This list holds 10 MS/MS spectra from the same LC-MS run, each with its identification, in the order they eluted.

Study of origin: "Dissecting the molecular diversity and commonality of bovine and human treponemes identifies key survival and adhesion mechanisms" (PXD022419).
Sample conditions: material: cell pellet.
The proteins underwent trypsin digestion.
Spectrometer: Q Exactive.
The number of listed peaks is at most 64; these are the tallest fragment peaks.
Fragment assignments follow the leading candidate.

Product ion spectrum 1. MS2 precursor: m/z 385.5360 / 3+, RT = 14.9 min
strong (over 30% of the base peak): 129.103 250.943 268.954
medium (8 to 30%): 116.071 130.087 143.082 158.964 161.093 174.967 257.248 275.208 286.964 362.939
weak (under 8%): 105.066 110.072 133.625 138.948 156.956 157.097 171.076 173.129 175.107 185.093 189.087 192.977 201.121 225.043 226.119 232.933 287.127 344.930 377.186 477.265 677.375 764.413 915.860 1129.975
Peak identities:
129.103,y1-H2O+
130.087,y1-NH3+
161.093,a2+
171.076,b2-H2O+
189.087,b2+
275.208,y2+
477.265,y4+
677.375,y6+
764.413,y7+
What it could be:
1) TSTTSSLSDKK (confidence 0.90)
Monoisotopic mass: 1153.5826 Da

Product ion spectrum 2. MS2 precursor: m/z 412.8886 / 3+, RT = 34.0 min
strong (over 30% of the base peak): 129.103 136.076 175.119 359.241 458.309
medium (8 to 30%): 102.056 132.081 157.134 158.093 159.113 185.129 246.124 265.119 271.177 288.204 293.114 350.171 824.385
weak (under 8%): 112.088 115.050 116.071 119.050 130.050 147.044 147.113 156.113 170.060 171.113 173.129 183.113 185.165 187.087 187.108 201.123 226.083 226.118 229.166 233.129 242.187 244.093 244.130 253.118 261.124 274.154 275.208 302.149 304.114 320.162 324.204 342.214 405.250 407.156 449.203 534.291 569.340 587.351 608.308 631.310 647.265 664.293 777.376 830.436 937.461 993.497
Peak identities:
102.056,imm. E
129.103,y1-H2O+
147.113,y1+
173.129,a2+
183.113,b2-H2O+
187.108,y3-NH3++
201.123,b2+
275.208,y2+
608.308,y5+
824.385,y7+
937.461,y8+
What it could be:
1) LSVLSESMDKK (confidence 0.90)
Monoisotopic mass: 1235.6431 Da

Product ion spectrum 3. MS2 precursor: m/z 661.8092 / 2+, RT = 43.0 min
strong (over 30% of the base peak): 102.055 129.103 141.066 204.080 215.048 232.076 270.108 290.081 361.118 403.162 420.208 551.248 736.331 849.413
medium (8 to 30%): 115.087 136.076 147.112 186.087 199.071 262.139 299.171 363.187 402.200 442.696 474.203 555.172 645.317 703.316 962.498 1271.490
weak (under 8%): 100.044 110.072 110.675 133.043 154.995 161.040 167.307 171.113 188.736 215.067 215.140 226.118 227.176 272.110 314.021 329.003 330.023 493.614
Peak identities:
102.055,imm. E
129.103,y1-H2O+
133.043,imm. C(cam)
147.112,y1+
171.113,LG internal
186.087,GQ internal
204.080,a2+
227.176,LL internal
232.076,b2+
262.139,y2+
290.081,C[Carbamidomethyl]E internal
299.171,LGQ internal
361.118,b3+
363.187,y3+
402.200,y4-H2O+
403.162,C[Carbamidomethyl]EL internal
420.208,y4+
474.203,b4+
551.248,y5+
736.331,y7+
849.413,y8+
962.498,y9+
What it could be:
1) AC[Carbamidomethyl]ELLGQMGTDK (confidence 0.99)
Monoisotopic mass: 1321.6006 Da

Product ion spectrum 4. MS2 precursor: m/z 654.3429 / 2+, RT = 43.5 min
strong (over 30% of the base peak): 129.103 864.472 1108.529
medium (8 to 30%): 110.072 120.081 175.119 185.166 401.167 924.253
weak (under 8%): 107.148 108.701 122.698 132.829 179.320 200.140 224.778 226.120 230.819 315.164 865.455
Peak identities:
120.081,imm. F
175.119,y1+
200.140,b2+
315.164,b3+
864.472,y7+
1108.529,y9+
What it could be:
1) AKDEPFIGQFR (confidence 0.90)
Monoisotopic mass: 1306.6670 Da

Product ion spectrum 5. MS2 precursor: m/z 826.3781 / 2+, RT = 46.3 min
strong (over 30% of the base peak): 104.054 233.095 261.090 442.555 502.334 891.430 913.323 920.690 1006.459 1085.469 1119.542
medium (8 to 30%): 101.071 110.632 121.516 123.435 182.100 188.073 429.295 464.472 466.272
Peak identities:
101.071,imm. Q
104.054,imm. M
233.095,a2+
261.090,b2+
502.334,y4+
891.430,y7+
1006.459,y8+
1119.542,y9+
What it could be:
1) MESGQLDNC[Carbamidomethyl]DLTLR (confidence 0.90)
Monoisotopic mass: 1650.7342 Da

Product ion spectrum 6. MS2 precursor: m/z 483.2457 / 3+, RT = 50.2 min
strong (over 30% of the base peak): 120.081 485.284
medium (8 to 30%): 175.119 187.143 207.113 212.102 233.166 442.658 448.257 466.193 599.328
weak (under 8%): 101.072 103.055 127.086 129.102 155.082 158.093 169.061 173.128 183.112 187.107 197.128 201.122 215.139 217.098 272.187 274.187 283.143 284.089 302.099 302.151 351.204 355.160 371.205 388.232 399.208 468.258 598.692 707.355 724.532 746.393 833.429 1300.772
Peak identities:
120.081,imm. F
158.093,y1-NH3+
169.061,b2-H2O+
173.128,VT-CO internal
175.119,y1+
183.112,VT-H2O internal
187.143,TI-CO internal
197.128,TI-H2O internal
201.122,VT internal
212.102,NP internal
215.139,TI internal
274.187,y2+
284.089,b3-H2O+
302.099,b3+
371.205,y3-NH3+
388.232,y3+
468.258,y4-NH3+
485.284,y4+
599.328,y5+
746.393,y6+
833.429,y7+
What it could be:
1) EGDVTISFNPNVR (confidence 0.99)
Monoisotopic mass: 1446.7103 Da

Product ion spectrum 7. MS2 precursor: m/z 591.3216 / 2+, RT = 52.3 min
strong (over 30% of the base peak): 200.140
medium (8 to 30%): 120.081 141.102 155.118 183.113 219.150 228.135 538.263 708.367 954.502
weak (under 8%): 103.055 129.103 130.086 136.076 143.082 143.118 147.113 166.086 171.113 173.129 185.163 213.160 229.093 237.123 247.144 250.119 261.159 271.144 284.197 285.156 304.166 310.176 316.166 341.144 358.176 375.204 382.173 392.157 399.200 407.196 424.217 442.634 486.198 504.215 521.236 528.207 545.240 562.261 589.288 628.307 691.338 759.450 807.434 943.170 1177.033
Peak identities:
120.081,imm. F
129.103,y1-H2O+
130.086,y1-NH3+
136.076,imm. Y
143.118,GL-CO internal
147.113,y1+
171.113,GL internal
200.140,a2+
219.150,FV-CO internal
228.135,b2+
229.093,NN internal
247.144,FV internal
261.159,IF internal
285.156,GLN internal
304.166,FVG internal
310.176,y2+
358.176,b3-NH3+
375.204,b3+
392.157,NNY internal
399.200,GLNN internal
407.196,y3-NH3+
424.217,y3+
521.236,y4-NH3+
538.263,y4+
691.338,y6-NH3+
708.367,y6+
807.434,y7+
954.502,y8+
What it could be:
1) NIFVGLNNYK (confidence 0.99)
Monoisotopic mass: 1180.6241 Da

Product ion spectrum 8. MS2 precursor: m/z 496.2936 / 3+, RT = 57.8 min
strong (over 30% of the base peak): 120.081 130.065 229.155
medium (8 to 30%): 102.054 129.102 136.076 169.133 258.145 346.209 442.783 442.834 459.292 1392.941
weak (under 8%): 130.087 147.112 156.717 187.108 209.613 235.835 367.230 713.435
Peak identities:
102.054,imm. E
120.081,imm. F
129.102,y1-H2O+
130.087,y1-NH3+
147.112,y1+
187.108,SV internal
258.145,y2-NH3+
346.209,y3+
459.292,y4+
713.435,b7+
What it could be:
1) KGPVLAFESVIAQK (confidence 0.90)
Monoisotopic mass: 1485.8555 Da

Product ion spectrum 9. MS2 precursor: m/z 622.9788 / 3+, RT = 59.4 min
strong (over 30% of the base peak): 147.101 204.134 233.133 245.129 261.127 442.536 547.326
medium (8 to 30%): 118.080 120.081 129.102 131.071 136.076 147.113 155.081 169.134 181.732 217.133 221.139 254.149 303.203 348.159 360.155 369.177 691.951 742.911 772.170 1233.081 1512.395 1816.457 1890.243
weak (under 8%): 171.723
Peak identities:
120.081,imm. F
129.102,y1-H2O+
147.113,y1+
155.081,PG internal
204.134,y2+
217.133,PF-CO internal
233.133,a2+
245.129,PF internal
254.149,PGV internal
261.127,b2+
303.203,y3+
348.159,b3+
360.155,DPF internal
369.177,PGVD internal
547.326,y5+
What it could be:
1) M[Oxidation]ISSTPGVDTSLDPFVGK (confidence 0.90)
Monoisotopic mass: 1865.9081 Da

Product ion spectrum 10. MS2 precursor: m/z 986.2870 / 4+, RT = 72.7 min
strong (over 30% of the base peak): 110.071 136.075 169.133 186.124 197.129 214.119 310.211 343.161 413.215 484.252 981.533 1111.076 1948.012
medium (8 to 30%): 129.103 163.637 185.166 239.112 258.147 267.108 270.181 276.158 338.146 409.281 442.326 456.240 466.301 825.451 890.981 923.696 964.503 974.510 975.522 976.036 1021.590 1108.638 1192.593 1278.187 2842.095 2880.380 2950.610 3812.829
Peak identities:
110.071,imm. H
129.103,y1-H2O+
136.075,imm. Y
169.133,VP-CO internal
186.124,a2+
197.129,VP internal
214.119,b2+
239.112,HE-CO internal
258.147,y2-H2O+
267.108,HE internal
270.181,LGV internal
276.158,y2+
310.211,PVI internal
338.146,AHE internal
343.161,b3+
409.281,VPVI internal
413.215,y3+
456.240,b4+
466.301,PVIVG internal
484.252,y4+
825.451,b7+
964.503,b9-NH3+
974.510,y19++
981.533,b9+
1021.590,y9+
1108.638,y10+
1948.012,y19+
What it could be:
1) NVELQQLGVPVIVGIYGTNPAGGGYHSISPTILIAHEK (confidence 0.90)
Monoisotopic mass: 3941.1051 Da